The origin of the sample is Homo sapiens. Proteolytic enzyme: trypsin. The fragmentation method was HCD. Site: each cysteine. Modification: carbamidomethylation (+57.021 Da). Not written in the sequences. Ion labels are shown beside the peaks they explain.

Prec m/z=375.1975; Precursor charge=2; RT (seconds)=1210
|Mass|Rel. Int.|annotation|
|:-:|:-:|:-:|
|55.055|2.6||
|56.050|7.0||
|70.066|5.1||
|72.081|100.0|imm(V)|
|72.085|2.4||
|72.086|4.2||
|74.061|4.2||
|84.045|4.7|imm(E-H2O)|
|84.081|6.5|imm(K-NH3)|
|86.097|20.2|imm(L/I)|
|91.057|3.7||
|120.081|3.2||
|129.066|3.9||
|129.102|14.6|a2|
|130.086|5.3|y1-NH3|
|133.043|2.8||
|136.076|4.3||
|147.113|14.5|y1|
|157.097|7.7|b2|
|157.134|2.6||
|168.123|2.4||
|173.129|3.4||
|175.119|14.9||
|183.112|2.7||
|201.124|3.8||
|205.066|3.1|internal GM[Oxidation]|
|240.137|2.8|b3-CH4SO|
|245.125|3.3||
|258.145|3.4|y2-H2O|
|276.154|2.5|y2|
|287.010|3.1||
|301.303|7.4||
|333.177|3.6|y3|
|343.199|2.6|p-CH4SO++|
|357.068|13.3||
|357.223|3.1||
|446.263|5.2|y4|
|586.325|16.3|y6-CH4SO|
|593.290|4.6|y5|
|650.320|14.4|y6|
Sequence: VGM[Oxidation]LGEK
Chance of being right: 99%
Modifications: oxidation on M3 | Formula: C31H56N8O11S | Calculated monoisotopic mass: 748.3789 Da | Precursor mass error: +2.0 ppm | Bonds covered: 6 of 6 | Protein: UPF0764 protein C16orf89 (C16orf89, Q6UX73) | Residues: 92-98 | Protein's organism: Homo sapiens | Neutral mass: 748.380 Da